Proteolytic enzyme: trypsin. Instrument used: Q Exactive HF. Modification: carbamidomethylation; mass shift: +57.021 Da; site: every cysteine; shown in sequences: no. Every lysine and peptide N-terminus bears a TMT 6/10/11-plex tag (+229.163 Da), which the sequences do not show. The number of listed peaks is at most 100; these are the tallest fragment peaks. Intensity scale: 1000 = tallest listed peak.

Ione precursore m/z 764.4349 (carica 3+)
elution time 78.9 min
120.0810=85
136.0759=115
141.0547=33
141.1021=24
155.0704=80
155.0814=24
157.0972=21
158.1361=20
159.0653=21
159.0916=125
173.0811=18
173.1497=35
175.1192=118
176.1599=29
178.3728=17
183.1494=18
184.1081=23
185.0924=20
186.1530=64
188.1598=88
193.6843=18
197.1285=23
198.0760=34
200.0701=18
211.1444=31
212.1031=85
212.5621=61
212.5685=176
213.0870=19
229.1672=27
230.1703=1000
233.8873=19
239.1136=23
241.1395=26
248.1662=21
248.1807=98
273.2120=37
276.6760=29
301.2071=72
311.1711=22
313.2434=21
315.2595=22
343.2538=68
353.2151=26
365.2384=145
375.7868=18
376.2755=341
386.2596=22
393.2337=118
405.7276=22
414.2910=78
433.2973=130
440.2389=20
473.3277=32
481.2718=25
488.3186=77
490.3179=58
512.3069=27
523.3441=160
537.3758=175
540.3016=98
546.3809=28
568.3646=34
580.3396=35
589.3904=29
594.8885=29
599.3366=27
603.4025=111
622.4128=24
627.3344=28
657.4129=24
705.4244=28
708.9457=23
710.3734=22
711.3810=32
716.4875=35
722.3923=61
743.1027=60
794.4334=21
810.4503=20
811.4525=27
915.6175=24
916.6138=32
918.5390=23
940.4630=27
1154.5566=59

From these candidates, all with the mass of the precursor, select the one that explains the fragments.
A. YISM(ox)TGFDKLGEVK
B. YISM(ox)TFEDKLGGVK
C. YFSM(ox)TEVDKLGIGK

Pick C, YFSM(ox)TEVDKLGIGK.

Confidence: 99%
Marked peaks: 120.0810 = imm(F) | 136.0759 = imm(Y) | 230.1703 = tag ion | 365.2384 = a1 | 376.2755 = y1 | 393.2337 = b1 | 433.2973 = y2 | 512.3069 = a2 | 537.3758 = y6(2+) | 540.3016 = b2 | 546.3809 = y3 | 594.8885 = y7(2+) | 599.3366 = a3 | 603.4025 = y4 | 627.3344 = b3 | 708.9457 = y9(2+) | 710.3734 = b4-64 | 716.4875 = y5 | 743.1027 = prec-64(3+) | 940.4630 = b6-64 | 1154.5566 = b8-64
Likely also present: HNVMVSTEWAAPNVFK [z=3] - 481.2718 = b2 | 523.3441 = y2 | 580.3396 = b3 | 622.4128 = y3 | 711.3810 = b4 | 810.4503 = b5